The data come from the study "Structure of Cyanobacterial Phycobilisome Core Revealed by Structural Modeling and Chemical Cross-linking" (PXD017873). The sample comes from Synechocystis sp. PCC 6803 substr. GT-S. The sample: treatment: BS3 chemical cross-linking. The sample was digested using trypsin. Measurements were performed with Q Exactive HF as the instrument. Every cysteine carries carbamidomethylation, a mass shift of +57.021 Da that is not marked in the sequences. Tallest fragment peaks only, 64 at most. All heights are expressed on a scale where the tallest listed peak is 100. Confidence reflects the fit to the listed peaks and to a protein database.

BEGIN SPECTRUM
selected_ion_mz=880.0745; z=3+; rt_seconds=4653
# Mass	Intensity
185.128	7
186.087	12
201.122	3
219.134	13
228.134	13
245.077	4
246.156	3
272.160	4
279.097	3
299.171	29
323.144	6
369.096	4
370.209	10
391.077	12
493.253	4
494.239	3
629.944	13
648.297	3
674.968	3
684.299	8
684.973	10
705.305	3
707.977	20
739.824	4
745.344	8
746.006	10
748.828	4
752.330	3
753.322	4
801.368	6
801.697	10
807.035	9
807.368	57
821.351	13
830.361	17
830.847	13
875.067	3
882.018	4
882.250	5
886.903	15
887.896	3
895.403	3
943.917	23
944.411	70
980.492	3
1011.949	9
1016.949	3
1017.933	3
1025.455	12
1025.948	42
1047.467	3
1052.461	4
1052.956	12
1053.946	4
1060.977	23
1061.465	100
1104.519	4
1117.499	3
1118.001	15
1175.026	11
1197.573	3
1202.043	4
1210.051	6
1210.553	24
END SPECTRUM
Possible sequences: {"ANHGLSGDARDEAN[Deamidated]SYLDYAINALS": 0.50, "AN[Deamidated]HGLSGDARDEANSYLDYAINALS": 0.25}
Measured neutral mass: 2637.202 Da
What each peak is (first sequence):
219.134 y(2)
186.087 b(2)
323.144 b(3)
493.253 b(5)
752.330 b(8)
705.305 b(14)++
748.828 b(15)++
830.361 b(16)++
886.903 b(17)++
944.411 b(18)++
1025.948 b(19)++
1061.465 b(20)++
1118.001 b(21)++
1175.026 b(22)++
1210.553 b(23)++
201.122 y(2)-H2O
272.160 y(3)-H2O
739.824 b(15)-H2O++
821.351 b(16)-H2O++
1016.949 b(19)-H2O++
1052.461 b(20)-H2O++
1052.956 b(20)-NH3++
1202.043 b(23)-NH3++
185.128 int(AI)
228.134 int(IN)
245.077 int(DE)
279.097 int(DY)
299.171 int(AIN)
370.209 int(AINA)